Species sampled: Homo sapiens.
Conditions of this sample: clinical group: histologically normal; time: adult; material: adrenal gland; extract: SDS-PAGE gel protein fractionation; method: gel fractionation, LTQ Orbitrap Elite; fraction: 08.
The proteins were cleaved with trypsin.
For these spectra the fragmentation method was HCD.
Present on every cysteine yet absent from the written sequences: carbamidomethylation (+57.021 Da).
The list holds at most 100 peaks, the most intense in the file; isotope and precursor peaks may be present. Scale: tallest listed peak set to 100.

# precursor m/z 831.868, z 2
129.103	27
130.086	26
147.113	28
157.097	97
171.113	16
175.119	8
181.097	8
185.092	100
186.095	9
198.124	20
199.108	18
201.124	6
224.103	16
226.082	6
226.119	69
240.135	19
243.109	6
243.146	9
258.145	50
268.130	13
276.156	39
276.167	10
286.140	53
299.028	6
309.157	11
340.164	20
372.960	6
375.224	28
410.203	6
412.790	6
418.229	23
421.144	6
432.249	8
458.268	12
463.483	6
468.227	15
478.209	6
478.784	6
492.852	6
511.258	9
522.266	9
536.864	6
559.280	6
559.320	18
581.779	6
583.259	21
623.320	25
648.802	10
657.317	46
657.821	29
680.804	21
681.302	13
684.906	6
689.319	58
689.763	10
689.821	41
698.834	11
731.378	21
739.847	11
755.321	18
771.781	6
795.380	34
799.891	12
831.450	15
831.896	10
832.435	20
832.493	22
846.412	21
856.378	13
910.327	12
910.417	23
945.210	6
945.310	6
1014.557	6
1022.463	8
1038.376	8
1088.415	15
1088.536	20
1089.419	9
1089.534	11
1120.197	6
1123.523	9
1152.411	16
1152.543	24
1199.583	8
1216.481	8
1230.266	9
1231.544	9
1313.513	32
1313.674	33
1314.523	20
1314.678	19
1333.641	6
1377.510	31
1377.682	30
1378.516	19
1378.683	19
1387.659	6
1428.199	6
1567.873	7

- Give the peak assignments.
  y1-H2O (129.103); y1-NH3 (130.086); y1 (147.113); a2 (157.097); b2 (185.092); b2 isotope (186.095); a3 (258.145); b3-H2O (268.130); y2 (276.156); b3 (286.140); int PQN (340.164); y3 (375.224)

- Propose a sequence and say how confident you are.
  SPTPQNQDGDTM[Oxidation]VEK (prob. 99%)

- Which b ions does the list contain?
  b2 and b3.

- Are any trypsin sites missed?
  None present.

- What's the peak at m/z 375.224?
  At m/z 375.224 the ion is y3, which denotes the last 3 residues (VEK), charge 1+.

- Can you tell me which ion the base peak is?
  m/z 185.092: b2, the first 2 residues (SP), charge 1+.